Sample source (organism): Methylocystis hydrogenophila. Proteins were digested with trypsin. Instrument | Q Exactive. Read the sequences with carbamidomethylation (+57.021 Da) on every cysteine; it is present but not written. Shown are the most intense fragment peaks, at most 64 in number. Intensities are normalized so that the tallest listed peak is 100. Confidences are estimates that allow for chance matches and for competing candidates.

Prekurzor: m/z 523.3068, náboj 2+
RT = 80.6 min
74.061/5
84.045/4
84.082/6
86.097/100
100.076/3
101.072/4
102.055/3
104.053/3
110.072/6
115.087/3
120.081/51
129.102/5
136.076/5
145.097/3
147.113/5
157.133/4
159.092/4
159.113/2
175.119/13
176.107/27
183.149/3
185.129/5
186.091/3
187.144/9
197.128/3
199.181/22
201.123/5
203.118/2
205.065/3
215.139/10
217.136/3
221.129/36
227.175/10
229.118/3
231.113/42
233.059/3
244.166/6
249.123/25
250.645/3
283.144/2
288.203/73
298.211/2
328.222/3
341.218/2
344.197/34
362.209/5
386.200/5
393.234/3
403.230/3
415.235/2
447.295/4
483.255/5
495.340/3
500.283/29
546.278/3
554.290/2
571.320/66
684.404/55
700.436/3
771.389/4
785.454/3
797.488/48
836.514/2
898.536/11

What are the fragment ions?
86.10 imm. L/I, 288.20 y(2)+, 571.32 y(5)+, 684.40 y(6)+, 120.08 imm. F, 797.49 y(7)+, 231.11 b(2)-H2O+, 221.13 a(2)+, 344.20 b(3)-H2O+, 500.28 y(4)+, 249.12 b(2)+, 199.18 internal LI-CO, 175.12 y(1)+, 898.54 y(8)+, 227.18 internal LI, 215.14 internal TL, 187.14 internal TL-CO, 201.12 internal DL-CO, 483.26 y(4)-NH3+, 185.13 internal IA, 386.20 y(3)-NH3+, 362.21 b(3)+, 74.06 imm. T, 157.13 internal IA-CO, 229.12 internal DL, 250.65 y(4)++, 328.22 internal TLI, 197.13 internal TL-H2O, 403.23 y(3)+, 298.21 internal LIA, 554.29 y(5)-NH3+

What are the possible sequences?
FTLIAPDLR - secure